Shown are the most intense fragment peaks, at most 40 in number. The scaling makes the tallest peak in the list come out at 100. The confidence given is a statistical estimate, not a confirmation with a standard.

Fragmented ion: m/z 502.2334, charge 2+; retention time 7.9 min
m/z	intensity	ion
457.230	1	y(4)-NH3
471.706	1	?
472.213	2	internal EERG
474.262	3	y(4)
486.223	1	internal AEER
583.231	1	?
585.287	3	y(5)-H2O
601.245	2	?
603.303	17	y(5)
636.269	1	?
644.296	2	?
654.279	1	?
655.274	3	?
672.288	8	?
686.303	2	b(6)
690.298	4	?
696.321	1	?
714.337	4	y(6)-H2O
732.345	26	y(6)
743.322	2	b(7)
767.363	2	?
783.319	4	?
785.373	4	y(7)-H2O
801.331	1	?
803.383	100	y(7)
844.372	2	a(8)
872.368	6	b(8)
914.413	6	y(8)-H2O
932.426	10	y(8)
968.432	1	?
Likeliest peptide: AEAEERGEL
Confidence: near certain, 99%
Bonds covered: 8 of 8
Species: Homo sapiens
Stretches of unproven order: none

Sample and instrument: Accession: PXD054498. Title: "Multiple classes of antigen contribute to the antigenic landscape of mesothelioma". Species: Homo sapiens. Experimental condition: material: pleural effusion cells; clinical group: epithelioid malignant pleural mesothelioma; extract: HLA class I peptides (W6/32 immunoprecipitation). Keep in mind that nobody digested this sample with a protease before measuring it. MS/MS acquired on Bruker Daltonics timsTOF series.